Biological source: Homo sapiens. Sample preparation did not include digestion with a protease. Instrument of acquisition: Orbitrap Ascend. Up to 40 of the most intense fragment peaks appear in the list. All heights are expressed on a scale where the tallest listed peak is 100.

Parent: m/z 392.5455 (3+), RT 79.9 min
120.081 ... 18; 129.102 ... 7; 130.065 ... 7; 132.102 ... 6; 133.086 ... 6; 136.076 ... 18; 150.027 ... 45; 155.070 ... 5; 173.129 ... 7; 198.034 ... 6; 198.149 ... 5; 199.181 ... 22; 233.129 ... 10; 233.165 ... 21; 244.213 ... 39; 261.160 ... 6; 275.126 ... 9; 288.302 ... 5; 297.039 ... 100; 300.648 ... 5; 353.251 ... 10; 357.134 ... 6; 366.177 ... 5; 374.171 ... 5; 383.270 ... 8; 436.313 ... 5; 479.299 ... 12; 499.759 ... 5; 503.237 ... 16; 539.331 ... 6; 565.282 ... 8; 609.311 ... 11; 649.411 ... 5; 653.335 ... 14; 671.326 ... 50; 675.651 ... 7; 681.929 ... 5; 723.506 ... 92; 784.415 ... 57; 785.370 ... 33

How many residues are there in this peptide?
Number of residues: 10.

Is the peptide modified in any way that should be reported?
No, nothing to report.

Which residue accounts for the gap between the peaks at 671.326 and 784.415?
The step is 113.089; leucine or isoleucine (L/I) has residue mass 113.084 and matches it.

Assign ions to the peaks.
132.102: y1 +I
275.126: b2 +HH
503.237: b4 +ID
300.648: b5 2+ +P
671.326: b6 +A
784.415: b7 +L
366.177: internal-HID
136.076: Y immonium

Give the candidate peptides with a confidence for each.
HHIDPALPYI 0.99

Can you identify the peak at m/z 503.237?
For m/z 503.237, the assignment is b4: the first 4 residues (HHID), charge 1+.

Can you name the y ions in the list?
y1.

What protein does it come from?
DNA damage-regulated autophagy modulator protein 2 (DRAM2, Q6UX65), residues 34 to 43.

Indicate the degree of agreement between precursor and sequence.
We calculate m/z 392.5451, so the error is +1.0 ppm.